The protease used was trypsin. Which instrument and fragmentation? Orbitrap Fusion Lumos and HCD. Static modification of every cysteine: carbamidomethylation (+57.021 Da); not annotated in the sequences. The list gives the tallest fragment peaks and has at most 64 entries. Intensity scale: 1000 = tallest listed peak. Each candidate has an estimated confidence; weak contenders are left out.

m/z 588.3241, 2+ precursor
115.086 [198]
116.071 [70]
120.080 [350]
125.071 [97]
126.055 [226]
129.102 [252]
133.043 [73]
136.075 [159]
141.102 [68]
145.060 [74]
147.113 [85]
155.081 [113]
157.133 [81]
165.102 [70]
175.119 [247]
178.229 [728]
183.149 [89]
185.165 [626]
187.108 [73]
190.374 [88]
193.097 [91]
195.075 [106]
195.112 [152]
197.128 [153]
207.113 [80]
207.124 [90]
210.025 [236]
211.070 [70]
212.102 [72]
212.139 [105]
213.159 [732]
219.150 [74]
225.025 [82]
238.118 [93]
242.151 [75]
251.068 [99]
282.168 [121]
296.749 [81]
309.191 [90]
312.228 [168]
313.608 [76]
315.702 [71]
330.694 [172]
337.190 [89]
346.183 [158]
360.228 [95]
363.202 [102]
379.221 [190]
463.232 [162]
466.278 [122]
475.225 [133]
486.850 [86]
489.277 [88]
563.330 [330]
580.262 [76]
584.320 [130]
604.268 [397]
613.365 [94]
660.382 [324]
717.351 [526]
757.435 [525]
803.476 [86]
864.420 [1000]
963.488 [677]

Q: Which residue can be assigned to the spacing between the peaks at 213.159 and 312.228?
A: The spacing of 99.069 matches valine (V), whose residue mass is 99.068.

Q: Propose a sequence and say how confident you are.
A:
1) VLVFLEEGGGR (99%)

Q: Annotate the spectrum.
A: 175.119 (y1); 346.183 (y4); 475.225 (y5); 238.118 (y5^2+); 604.268 (y6); 717.351 (y7); 864.420 (y8); 963.488 (y9); 213.159 (b2); 312.228 (b3); 185.165 (a2); 360.228 (int. LVF); 120.080 (imm(F))

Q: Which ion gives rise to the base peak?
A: Ion: y8. m/z: 864.420. Corresponds to the last 8 residues (FLEEGGGR), charge 1+.

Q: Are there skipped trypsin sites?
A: Zero.

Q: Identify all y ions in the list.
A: y1, y4, y5, y6, y7, y8 and y9.

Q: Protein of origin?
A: Uncharacterized protein (CGI_10011711, K1PIE3, Magallana gigas), residues 30 to 40.